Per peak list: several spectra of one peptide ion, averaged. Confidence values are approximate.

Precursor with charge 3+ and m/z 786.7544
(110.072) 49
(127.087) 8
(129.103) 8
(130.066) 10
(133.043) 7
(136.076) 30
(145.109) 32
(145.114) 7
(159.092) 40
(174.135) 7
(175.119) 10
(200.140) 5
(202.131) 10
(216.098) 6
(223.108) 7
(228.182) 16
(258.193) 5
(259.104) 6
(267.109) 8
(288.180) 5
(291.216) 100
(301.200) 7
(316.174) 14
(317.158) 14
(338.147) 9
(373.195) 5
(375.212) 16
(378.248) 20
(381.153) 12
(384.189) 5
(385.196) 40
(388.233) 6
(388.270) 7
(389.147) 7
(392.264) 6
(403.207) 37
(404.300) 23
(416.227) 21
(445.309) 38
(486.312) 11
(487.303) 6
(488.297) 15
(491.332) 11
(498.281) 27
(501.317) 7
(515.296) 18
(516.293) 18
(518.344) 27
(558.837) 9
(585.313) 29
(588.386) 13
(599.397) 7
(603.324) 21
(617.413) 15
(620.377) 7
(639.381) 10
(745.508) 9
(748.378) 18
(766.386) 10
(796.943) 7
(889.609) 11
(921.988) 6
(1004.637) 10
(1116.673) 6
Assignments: 133.043 Imm-C(cam), 136.076 Imm-Y, 145.109 whole tag, 159.092 Imm-W, 174.135 a1, 202.131 b1, 288.180 a2, 291.216 y1, 316.174 b2, 375.212 a3, 385.196 b3-H2O, 388.233 internal DK[+144.1021], 389.147 internal C[+57.0215]LD, 403.207 b3, 404.300 y2, 445.309 y5++, 486.312 internal K[+144.1021]VN, 487.303 internal DK[+144.1021]V, 488.297 a4, 498.281 b4-H2O, 501.317 y3-NH3, 516.293 b4, 518.344 y3, 585.313 b5-H2O, 599.397 y4-H2O, 603.324 b5, 617.413 y4, 639.381 y8++, 748.378 b6-H2O, 766.386 b6, 796.943 y10++, 889.609 y5, 921.988 y12++, 1004.637 y6
Hits:
1) [+144.1021]-GNSISYWEC[+57.0215]LDK[+144.1021]VNIK[+144.1021] (99%)
Calculated mass: 2357.2415 Da | Bond coverage: 13 of 15 | Residues whose order the peaks leave open: W7-E8, C9-L10

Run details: Sample from Plasmodium falciparum. Fragmentation: HCD.